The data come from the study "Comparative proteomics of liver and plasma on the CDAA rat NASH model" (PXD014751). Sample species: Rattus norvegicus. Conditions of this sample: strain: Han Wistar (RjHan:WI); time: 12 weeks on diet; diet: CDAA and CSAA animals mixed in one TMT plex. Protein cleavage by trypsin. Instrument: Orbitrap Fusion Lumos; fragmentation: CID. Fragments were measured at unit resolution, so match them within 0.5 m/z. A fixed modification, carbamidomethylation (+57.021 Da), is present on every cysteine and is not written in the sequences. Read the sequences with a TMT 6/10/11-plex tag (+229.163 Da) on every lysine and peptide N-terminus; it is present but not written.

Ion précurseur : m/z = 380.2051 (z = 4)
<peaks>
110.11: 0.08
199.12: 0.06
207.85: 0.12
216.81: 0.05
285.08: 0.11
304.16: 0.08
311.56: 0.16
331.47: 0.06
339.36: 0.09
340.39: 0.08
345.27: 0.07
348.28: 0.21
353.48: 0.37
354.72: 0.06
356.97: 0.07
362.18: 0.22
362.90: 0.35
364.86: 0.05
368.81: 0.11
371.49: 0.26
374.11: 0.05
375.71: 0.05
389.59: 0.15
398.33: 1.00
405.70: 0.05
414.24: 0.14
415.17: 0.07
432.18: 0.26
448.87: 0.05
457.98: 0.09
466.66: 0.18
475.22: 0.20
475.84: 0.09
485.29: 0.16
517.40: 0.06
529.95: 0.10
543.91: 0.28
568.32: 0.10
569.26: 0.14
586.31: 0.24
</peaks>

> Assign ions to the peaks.
110.11 -> imm. H | 285.08 -> y4++ | 304.16 -> y2+ | 353.48 -> b5-H2O++ | 362.18 -> b5++ | 375.71 -> parent-H2O++++ | 398.33 -> y6++ | 414.24 -> b2+ | 432.18 -> y3+ | 466.66 -> y7++ | 475.22 -> b7++ | 485.29 -> b3+ | 517.40 -> y8++ | 543.91 -> b8++ or y9-H2O++ | 568.32 -> b4-H2O+ | 569.26 -> y4+ | 586.31 -> b4+

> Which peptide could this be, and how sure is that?
1. ALATHPEHQER (0.99)

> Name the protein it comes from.
Cytochrome P450 4A2 (Cyp4a2, P20816), residues 330 to 340 (shared; other genes: 3).

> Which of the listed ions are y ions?
y2, y3, y4, y6, y7 and y8.

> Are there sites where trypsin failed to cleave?
Zero.